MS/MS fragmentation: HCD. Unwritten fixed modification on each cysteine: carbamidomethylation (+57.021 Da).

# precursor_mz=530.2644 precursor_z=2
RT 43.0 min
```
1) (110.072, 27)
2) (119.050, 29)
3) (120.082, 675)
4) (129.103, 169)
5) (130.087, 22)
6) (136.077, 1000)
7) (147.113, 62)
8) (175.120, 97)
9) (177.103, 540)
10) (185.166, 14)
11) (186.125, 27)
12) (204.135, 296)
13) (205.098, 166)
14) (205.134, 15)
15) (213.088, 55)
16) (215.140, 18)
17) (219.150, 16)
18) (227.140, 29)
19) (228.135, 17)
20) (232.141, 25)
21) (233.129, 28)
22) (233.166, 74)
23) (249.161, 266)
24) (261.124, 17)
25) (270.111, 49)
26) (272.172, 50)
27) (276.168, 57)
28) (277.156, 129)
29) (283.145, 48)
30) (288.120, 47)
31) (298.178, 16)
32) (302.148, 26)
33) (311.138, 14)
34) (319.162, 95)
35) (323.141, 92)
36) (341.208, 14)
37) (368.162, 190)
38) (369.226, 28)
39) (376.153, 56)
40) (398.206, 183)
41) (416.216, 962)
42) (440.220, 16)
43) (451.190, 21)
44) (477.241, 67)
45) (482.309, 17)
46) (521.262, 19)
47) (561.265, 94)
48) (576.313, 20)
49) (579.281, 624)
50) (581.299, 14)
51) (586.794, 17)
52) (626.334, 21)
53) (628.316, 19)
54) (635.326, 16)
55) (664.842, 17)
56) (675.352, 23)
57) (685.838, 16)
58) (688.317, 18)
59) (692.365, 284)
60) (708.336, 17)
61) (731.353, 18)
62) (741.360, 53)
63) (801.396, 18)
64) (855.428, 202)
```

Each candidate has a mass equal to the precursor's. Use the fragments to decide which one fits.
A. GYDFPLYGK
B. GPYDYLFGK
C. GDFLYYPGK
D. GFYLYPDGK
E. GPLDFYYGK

D, which is GFYLYPDGK. Matched b and y ions: 2 for A, 2 for B, 2 for C, 10 for D and 2 for E.

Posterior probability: 99%
Labelled peaks:
y1 +K	147.113
y2 +G	204.135
y3 +D	319.162
y4 +P	416.216
y5 +Y	579.281
y6 +L	692.365
y7 +Y	855.428
b2 +GF	205.098
b3 +Y	368.162
b6 +LYP	741.360
y1-H2O	129.103
y1-NH3	130.087
y2-H2O	186.125
y4-H2O	398.206
y5-H2O	561.265
a2	177.103
precursor-H2O 2+	521.262
int(PD)	213.088
int(YP-CO)	233.129
int(YL-CO)	249.161
int(YP)	261.124
int(PDG)	270.111
int(YL)	277.156
int(FY-CO)	283.145
int(FY)	311.138
int(YPD)	376.153
int(YLY)	440.220
immonium F	120.082
immonium Y	136.077